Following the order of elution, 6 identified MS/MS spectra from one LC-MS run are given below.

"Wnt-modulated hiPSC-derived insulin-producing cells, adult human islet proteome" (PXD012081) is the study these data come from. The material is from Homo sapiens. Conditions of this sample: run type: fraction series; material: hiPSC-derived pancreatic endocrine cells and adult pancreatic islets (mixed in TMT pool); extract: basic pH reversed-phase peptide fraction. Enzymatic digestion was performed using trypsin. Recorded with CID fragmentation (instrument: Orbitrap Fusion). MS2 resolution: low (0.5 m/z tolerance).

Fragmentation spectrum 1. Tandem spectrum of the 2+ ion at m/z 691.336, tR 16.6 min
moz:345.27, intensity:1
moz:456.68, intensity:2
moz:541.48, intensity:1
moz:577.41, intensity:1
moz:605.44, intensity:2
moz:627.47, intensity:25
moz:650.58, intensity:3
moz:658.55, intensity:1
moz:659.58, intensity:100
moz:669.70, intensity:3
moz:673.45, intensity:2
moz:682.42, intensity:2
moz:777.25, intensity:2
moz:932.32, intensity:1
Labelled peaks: none made
ID: (tmt)-DM(ox)IPTEM(ox)QR
ID confidence: strong
Could also be: none close
Protein's organism: Homo sapiens
Measured neutral mass: 1380.657 Da
Order not fixed by the main ion series: D1-R9

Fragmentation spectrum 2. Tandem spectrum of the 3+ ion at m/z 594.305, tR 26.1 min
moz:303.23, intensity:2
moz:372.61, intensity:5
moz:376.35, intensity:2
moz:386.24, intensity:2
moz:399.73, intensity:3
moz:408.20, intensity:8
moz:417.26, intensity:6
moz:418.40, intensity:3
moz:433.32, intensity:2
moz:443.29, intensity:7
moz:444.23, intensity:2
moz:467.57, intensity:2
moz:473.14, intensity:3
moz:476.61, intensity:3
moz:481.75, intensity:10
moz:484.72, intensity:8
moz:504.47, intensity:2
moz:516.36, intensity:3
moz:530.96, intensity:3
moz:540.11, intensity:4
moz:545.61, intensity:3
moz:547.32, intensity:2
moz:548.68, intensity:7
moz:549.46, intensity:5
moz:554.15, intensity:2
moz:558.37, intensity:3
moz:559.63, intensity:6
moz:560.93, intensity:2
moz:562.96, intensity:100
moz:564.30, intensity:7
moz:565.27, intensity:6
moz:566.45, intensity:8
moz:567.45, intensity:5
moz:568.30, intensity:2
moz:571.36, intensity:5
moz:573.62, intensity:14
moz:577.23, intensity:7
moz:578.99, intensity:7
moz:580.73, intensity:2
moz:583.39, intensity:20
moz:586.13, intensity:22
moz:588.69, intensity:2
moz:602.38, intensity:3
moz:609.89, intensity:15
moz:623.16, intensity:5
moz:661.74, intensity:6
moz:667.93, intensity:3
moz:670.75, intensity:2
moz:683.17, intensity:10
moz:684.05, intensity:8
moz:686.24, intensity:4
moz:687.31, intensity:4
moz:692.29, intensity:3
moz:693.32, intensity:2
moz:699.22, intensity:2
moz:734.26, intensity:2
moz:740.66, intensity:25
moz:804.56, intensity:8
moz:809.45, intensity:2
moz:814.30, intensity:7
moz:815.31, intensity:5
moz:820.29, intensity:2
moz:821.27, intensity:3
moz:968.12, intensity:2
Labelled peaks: 303.23 y2 +QR | 564.30 y4 +FN | 692.29 y5 +Q | 558.37 b3 +(tmt)-SQL | 481.75 b7++ | 683.17 b10++ +QQF
ID: (tmt)-SQLQGAM(ox)QQFNQR
ID confidence: strong
Could also be: none close
Protein's organism: Homo sapiens
Measured neutral mass: 1779.893 Da
Order not fixed by the main ion series: S1-L3, Q4-M7, Q12-R13

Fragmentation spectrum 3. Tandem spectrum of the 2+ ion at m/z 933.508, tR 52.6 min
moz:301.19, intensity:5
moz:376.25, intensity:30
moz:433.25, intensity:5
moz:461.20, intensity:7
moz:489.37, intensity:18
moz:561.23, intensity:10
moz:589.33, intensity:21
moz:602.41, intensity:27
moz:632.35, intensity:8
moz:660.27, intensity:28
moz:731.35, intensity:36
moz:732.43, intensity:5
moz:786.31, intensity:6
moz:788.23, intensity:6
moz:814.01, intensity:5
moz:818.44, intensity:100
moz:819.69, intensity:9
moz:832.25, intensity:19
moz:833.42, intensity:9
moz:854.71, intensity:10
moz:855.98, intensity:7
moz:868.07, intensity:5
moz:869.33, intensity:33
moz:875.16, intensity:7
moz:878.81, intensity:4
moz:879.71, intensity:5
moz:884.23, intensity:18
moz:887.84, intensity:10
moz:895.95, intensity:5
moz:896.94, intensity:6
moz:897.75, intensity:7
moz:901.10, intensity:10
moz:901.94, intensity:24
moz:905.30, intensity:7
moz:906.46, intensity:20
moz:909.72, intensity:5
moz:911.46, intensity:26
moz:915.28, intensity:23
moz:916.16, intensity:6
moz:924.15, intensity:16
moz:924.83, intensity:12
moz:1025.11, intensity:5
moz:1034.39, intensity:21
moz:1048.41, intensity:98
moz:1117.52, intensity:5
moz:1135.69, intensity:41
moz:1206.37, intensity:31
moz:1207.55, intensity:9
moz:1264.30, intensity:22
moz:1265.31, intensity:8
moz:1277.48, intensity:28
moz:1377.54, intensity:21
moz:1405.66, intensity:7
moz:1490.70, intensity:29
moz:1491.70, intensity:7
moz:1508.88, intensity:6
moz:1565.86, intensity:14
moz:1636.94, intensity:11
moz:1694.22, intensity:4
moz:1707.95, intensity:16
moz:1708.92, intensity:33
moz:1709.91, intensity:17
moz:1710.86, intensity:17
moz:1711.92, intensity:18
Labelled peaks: 376.25 y1 +K(tmt) | 489.37 y2 +L | 602.41 y3 +L | 818.44 y5 +SE | 1034.39 y7 +TD | 1135.69 y8 +T | 1206.37 y9 +A | 1277.48 y10 +A | 1405.66 y11 +Q | 1565.86 y12 +C(cam) | 301.19 b1 +(tmt)-A | 461.20 b2 +C(cam) | 589.33 b3 +Q | 660.27 b4 +A | 832.25 b6 +AT | 1048.41 b8 +TD | 1264.30 b10 +SE | 1377.54 b11 +L | 1490.70 b12 +L | 433.25 a2 | 561.23 a3 | 632.35 a4 | 905.30 a7 | 731.35 b5 or y4 | 915.28 b7-H2O or y6-H2O | 833.42 b6 M+1 | 1207.55 y9 M+1 | 1265.31 b10 M+1 | 1491.70 b12 M+1
ID: (tmt)-AC(cam)QAATTDSELLK(tmt)
ID confidence: very strong
Could also be: none close
Protein's organism: Homo sapiens
Measured neutral mass: 1865.001 Da
Order not fixed by the main ion series: T7-D8, S9-E10

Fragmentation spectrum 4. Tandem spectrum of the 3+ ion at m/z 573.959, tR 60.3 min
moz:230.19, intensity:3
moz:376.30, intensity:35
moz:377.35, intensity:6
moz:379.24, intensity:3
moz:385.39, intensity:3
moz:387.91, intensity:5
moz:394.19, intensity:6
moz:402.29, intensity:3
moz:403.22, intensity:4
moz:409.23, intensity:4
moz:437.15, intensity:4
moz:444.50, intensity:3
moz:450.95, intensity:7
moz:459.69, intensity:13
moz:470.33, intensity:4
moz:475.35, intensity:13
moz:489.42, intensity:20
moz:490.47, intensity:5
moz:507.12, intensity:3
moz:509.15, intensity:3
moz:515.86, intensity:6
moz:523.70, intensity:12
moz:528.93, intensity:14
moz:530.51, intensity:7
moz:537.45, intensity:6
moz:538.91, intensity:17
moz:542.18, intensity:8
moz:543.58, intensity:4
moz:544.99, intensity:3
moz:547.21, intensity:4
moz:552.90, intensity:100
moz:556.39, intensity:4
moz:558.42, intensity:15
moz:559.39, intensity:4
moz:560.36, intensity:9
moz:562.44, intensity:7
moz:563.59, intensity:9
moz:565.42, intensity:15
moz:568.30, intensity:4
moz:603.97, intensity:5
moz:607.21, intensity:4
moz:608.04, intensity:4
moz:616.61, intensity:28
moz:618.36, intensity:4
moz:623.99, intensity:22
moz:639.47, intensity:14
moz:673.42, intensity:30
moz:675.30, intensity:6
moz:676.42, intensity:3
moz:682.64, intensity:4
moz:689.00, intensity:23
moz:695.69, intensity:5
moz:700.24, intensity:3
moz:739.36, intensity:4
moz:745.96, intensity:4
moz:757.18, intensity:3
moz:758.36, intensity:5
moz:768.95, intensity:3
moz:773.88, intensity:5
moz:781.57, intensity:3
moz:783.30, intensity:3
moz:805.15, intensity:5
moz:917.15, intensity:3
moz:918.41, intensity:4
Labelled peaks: 376.30 y1 +K(tmt) | 489.42 y2 +L | 618.36 y3 +E | 537.45 b2 +(tmt)-FC(cam) | 700.24 b3 +Y | 459.69 b5++ +GC(cam) | 523.70 b6++ +Q | 616.61 b8++ +GE | 739.36 b4-H2O | 490.47 y2 M+1
ID: (tmt)-FC(cam)YGC(cam)QGELK(tmt)
ID confidence: strong
Could also be: none close
Measured neutral mass: 1718.855 Da
Order not fixed by the main ion series: F1-C2, G4-C5

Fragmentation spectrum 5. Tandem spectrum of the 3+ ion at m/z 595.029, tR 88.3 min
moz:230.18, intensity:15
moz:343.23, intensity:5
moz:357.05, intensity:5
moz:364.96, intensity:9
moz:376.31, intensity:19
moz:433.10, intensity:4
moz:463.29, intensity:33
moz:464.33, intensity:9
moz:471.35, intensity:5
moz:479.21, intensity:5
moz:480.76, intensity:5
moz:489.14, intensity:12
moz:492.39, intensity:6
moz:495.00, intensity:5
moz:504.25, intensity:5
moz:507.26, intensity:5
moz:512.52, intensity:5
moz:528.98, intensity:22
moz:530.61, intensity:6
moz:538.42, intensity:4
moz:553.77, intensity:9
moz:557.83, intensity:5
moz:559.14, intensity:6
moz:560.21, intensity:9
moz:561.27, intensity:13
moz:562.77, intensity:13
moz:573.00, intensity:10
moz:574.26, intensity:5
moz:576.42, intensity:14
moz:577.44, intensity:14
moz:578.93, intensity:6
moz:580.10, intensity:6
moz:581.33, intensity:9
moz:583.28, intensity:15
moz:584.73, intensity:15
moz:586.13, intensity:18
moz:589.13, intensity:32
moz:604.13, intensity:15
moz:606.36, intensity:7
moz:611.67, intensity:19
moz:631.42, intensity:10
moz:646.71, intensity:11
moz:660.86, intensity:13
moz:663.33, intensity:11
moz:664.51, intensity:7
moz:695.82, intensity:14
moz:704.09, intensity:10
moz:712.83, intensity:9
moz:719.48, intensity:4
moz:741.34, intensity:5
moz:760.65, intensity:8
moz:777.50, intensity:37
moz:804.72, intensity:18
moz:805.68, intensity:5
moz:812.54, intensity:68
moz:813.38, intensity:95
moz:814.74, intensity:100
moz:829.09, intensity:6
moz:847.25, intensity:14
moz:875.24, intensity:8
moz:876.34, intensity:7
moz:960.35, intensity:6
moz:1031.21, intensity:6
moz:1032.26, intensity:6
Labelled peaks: 376.31 y1 +K(tmt) | 463.29 y2 +S | 576.42 y3 +I | 663.33 y4 +S | 777.50 y5 +N | 492.39 b2 +(tmt)-YV | 560.21 b7++ | 604.13 b8++ +S | 660.86 b9++ +I | 704.09 b10++ +S | 631.42 b3-NH3
ID: (tmt)-YVRPFLNSISK(tmt) as its M+1 isotope
ID confidence: strong
Could also be: none close
Measured neutral mass: 1782.065 Da (M+1 peak)
Order not fixed by the main ion series: Y1-V2, R3-L6

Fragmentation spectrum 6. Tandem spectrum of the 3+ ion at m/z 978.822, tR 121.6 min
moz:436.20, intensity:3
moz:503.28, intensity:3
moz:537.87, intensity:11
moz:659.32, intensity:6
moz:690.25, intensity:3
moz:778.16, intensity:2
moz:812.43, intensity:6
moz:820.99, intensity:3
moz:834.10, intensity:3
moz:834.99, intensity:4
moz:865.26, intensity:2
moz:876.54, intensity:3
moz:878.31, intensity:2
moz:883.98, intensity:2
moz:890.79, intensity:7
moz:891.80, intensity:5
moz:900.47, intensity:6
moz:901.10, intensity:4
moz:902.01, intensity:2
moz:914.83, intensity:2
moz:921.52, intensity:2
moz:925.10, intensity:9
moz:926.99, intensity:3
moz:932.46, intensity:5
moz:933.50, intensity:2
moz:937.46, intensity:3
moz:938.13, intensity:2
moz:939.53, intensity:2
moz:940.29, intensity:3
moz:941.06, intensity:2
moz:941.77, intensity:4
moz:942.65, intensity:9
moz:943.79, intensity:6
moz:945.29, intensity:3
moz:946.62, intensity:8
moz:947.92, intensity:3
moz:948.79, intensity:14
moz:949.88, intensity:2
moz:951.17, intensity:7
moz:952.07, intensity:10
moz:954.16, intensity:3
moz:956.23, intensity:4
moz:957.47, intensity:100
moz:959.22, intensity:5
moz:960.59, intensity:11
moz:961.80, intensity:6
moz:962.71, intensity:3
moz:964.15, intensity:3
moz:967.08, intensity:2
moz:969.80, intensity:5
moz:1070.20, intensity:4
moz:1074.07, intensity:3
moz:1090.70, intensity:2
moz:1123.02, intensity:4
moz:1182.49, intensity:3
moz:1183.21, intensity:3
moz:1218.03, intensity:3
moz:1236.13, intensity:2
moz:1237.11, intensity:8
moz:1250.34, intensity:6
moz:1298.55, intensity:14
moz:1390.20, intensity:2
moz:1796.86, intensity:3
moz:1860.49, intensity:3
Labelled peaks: 436.20 y3 +FNR | 1123.02 y21++ | 690.25 b4 | 537.87 b7++ +LRD | 1250.34 b22++ | 942.65 b6-NH3 | 943.79 b6-NH3 M+1
ID: (tmt)-DSEELRDPAGPGTLIM(ox)ATGVQDFNR
ID confidence: strong
Could also be: none close
Protein's organism: Homo sapiens
Measured neutral mass: 2933.444 Da
Order not fixed by the main ion series: D1-E4, L5-D7, P8-D22, F23-R25